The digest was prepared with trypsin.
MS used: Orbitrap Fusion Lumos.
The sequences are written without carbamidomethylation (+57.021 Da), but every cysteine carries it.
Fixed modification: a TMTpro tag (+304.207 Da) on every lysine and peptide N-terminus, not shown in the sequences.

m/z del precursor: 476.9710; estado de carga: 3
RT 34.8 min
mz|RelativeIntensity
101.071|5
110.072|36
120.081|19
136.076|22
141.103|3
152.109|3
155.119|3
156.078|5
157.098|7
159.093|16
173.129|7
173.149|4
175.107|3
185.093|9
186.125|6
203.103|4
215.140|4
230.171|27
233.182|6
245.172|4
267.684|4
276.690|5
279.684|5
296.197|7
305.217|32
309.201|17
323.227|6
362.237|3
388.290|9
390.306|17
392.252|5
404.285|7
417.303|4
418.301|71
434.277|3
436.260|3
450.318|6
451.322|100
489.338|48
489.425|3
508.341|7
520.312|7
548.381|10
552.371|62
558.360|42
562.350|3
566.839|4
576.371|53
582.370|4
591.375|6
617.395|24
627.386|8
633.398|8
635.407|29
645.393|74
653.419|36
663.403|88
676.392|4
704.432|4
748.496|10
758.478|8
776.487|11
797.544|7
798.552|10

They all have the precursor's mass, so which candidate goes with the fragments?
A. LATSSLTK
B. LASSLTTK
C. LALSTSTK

Option B.

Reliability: 99%
Interpreted peaks:
451.322  y1
552.371  y2
276.690  y2 2+
653.419  y3
418.301  b1
489.338  b2
576.371  b3
663.403  b4
776.487  b5
267.684  y2-H2O 2+
635.407  y3-H2O
748.496  y4-H2O
558.360  b3-H2O
645.393  b4-H2O
758.478  b5-H2O
390.306  a1
548.381  a3
175.107  internal TT-CO
185.093  internal TT-H2O
203.103  internal TT
215.140  internal LT
305.217  cleaved tag